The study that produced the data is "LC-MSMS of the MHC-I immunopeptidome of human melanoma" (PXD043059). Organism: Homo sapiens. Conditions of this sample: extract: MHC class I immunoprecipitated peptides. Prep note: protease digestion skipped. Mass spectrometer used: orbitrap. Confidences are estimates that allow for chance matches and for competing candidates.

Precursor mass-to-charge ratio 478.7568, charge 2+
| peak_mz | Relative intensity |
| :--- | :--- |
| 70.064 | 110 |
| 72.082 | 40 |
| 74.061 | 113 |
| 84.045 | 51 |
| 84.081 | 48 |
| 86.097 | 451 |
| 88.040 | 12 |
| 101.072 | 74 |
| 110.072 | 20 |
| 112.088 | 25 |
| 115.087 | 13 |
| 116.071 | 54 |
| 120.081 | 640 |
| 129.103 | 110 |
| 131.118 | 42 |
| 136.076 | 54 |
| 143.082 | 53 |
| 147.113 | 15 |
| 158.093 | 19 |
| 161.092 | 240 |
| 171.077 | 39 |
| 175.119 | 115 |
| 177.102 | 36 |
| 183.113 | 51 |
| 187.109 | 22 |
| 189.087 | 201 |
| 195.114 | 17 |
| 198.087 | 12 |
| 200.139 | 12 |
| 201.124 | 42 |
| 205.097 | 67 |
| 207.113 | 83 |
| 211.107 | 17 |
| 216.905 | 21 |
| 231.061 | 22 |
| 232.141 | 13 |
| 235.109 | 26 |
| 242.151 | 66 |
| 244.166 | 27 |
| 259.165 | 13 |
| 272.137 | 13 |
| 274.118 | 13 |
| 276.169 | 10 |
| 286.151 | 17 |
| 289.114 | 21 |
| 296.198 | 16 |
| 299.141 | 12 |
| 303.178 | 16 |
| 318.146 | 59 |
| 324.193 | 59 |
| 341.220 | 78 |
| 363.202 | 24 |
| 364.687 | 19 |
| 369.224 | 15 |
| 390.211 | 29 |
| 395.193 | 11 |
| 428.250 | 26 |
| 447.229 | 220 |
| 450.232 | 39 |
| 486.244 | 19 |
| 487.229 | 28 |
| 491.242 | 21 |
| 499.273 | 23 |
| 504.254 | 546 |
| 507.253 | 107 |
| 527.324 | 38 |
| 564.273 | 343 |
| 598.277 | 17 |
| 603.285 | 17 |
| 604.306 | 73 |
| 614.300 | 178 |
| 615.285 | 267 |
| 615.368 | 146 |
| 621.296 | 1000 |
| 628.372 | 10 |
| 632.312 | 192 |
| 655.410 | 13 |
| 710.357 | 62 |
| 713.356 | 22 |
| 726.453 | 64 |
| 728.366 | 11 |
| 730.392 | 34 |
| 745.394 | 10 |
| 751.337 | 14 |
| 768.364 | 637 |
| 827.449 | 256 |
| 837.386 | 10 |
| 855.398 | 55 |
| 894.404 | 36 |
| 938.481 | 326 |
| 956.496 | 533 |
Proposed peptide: DDAKVSPPK (high, 90%)
PTMs: none; Monoisotopic mass: 955.4975 Da; Cleavages seen: 7 of 8; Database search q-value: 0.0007; Protein: NADH dehydrogenase [ubiquinone] iron-sulfur protein 2, mitochondrial (NDUFS2, O75306); Position in protein: 359-367; Taxon: Homo sapiens; Stretches of unproven order: none
Peak labels: 147.11: y1 +K; 244.17: y2 +P; 341.22: y3 +P; 428.25: y4 +S; 527.32: y5 +V; 655.41: y6 +K; 726.45: y7 +A; 231.06: b2 +DD; 713.36: b7; 129.10: y1-H2O; 324.19: y3-NH3; 598.28: b6-H2O; 88.04: a1; 70.06: imm. P; 72.08: imm. V; 84.08: imm. K-NH3